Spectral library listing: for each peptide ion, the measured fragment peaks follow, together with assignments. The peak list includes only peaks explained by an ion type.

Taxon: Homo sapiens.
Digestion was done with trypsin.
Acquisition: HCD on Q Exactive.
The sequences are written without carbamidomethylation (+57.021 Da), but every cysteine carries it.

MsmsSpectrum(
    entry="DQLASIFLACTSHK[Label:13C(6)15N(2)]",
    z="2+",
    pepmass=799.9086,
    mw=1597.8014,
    ms2=[
    (101.071, 4, "Q immonium"),
    (110.072, 13, "H immonium"),
    (120.081, 8, "F immonium"),
    (137.116, 6, "y1-H2O"),
    (155.129, 4, "y1"),
    (185.128, 6, "int(LA)"),
    (216.097, 5, "a2"),
    (226.082, 6, "b2-H2O"),
    (227.066, 13, "b2-NH3"),
    (242.150, 11, "int(QL)"),
    (244.092, 100, "b2"),
    (254.150, 5, "int(LAS-H2O)"),
    (272.159, 4, "int(LAS)"),
    (274.175, 4, "y2-H2O"),
    (292.186, 9, "y2"),
    (357.176, 34, "b3"),
    (379.217, 6, "y3"),
    (411.185, 4, "b4-NH3"),
    (428.212, 9, "b4"),
    (480.268, 7, "y4"),
    (497.234, 5, "b5-H2O"),
    (640.293, 11, "y5"),
    (711.333, 16, "y6"),
    (824.416, 14, "y7"),
    (971.486, 28, "y8"),
    (1084.567, 8, "y9"),
    (1171.599, 21, "y10"),
    (1242.635, 14, "y11"),
    (1355.716, 11, "y12")
]
)
ID confidence: 0.99

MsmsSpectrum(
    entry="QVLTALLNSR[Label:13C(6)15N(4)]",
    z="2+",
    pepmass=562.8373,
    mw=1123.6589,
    ms2=[
    (101.071, 12, "a1"),
    (145.097, 7, "int(TA-CO)"),
    (173.092, 9, "int(TA)"),
    (185.127, 22, "y1"),
    (185.164, 6, "int(VL-CO)"),
    (187.144, 10, "int(LT-CO)"),
    (197.128, 13, "int(LT-H2O)"),
    (200.139, 92, "a2"),
    (210.123, 51, "b2-H2O"),
    (211.108, 7, "b2-NH3"),
    (213.160, 7, "int(VL)"),
    (215.139, 10, "int(LT)"),
    (228.134, 38, "b2"),
    (268.166, 9, "int(LTA-H2O)"),
    (272.158, 8, "y2"),
    (286.175, 14, "int(LTA)"),
    (323.207, 13, "b3-H2O"),
    (324.188, 9, "b3-NH3"),
    (341.218, 10, "b3"),
    (369.175, 5, "y3-NH3"),
    (386.201, 19, "y3"),
    (399.261, 7, "int(LTAL)"),
    (425.237, 10, "b4-NH3"),
    (495.292, 4, "b5-H2O"),
    (499.288, 39, "y4"),
    (553.832, 14, "precursor-H2O²⁺"),
    (612.369, 49, "y5"),
    (683.406, 60, "y6"),
    (766.441, 5, "y7-H2O"),
    (784.453, 84, "y7"),
    (879.527, 7, "y8-H2O"),
    (880.518, 4, "y8-NH3"),
    (897.538, 100, "y8")
]
)
ID confidence: 0.99

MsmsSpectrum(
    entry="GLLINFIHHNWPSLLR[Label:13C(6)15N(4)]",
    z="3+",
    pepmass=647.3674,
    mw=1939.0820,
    ms2=[
    (110.071, 54, "H immonium"),
    (120.081, 40, "F immonium"),
    (143.118, 100, "a2"),
    (159.091, 10, "W immonium"),
    (171.112, 50, "b2"),
    (185.127, 28, "y1"),
    (199.180, 34, "int(LL-CO)"),
    (201.123, 5, "int(SL)"),
    (227.175, 11, "int(LL)"),
    (228.134, 19, "int(IN)"),
    (234.123, 18, "int(NF-CO)"),
    (247.128, 4, "int(HH-CO)"),
    (251.149, 6, "int(IH)"),
    (252.110, 6, "int(HN)"),
    (262.118, 17, "int(NF)"),
    (275.124, 12, "int(HH)"),
    (284.196, 39, "b3"),
    (298.210, 10, "y2"),
    (341.218, 11, "int(LIN)"),
    (375.201, 21, "int(INF)"),
    (398.217, 6, "int(FIH)"),
    (488.285, 8, "int(LINF)"),
    (498.328, 7, "y4"),
    (512.260, 7, "int(NFIH)"),
    (516.784, 17, "y8²⁺"),
    (577.365, 6, "y5-H2O"),
    (585.312, 28, "y9²⁺"),
    (595.378, 53, "y5"),
    (641.855, 5, "y10²⁺"),
    (642.360, 6, "y10²⁺ 13C"),
    (715.387, 11, "y11²⁺"),
    (763.898, 5, "y12-NH3²⁺"),
    (764.404, 8, "y12-NH3²⁺ 13C"),
    (772.409, 24, "y12²⁺"),
    (781.457, 22, "y6"),
    (828.951, 19, "y13²⁺"),
    (885.494, 8, "y14²⁺"),
    (885.995, 12, "y14²⁺ 13C"),
    (895.500, 40, "y7"),
    (1032.558, 49, "y8"),
    (1169.616, 29, "y9"),
    (1282.701, 5, "y10")
]
)
ID confidence: 0.99

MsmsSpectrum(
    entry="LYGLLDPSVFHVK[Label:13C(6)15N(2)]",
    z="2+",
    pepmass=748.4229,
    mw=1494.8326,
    ms2=[
    (110.071, 26, "H immonium"),
    (120.081, 15, "F immonium"),
    (136.076, 82, "Y immonium"),
    (137.116, 6, "y1-H2O"),
    (143.118, 16, "int(GL-CO)"),
    (155.127, 7, "y1"),
    (171.112, 12, "int(GL)"),
    (199.180, 7, "int(LL-CO)"),
    (201.123, 8, "int(LD-CO)"),
    (209.140, 5, "int(HV-CO)"),
    (221.091, 11, "int(YG)"),
    (227.175, 5, "int(LL)"),
    (229.118, 9, "int(LD)"),
    (237.135, 12, "int(HV)"),
    (249.159, 85, "a2"),
    (254.194, 7, "y2"),
    (277.153, 38, "b2"),
    (284.196, 12, "int(GLL)"),
    (285.134, 11, "int(FH)"),
    (334.175, 100, "b3"),
    (384.202, 10, "int(VFH)"),
    (391.253, 27, "y3"),
    (399.223, 7, "int(GLLD)"),
    (402.239, 6, "y7-H2O²⁺"),
    (411.241, 8, "y7²⁺"),
    (419.264, 22, "a4"),
    (447.259, 12, "b4"),
    (538.321, 22, "y4"),
    (568.286, 22, "int(PSVFH)"),
    (667.354, 21, "int(PSVFHV)"),
    (724.423, 5, "y6"),
    (821.474, 97, "y7"),
    (936.501, 24, "y8"),
    (1049.585, 23, "y9"),
    (1219.689, 21, "y11")
]
)
ID confidence: 0.99

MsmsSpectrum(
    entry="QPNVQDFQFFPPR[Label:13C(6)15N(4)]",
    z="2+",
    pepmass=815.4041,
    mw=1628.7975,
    ms2=[
    (101.071, 50, "a1"),
    (120.081, 77, "F immonium"),
    (167.117, 12, "y1-H2O"),
    (185.127, 100, "y1"),
    (208.108, 48, "b2-H2O"),
    (209.092, 15, "b2-NH3"),
    (212.103, 13, "int(PN)"),
    (282.180, 13, "y2"),
    (323.134, 53, "b3-NH3"),
    (379.232, 76, "y3"),
    (422.203, 22, "b4-NH3"),
    (526.302, 16, "y4"),
    (673.368, 13, "y5"),
    (801.428, 15, "y6"),
    (806.400, 50, "precursor-H2O²⁺"),
    (806.900, 57, "precursor-NH3²⁺"),
    (948.497, 34, "y7"),
    (1063.520, 26, "y8"),
    (1191.582, 26, "y9"),
    (1404.698, 16, "y11")
]
)
ID confidence: 0.99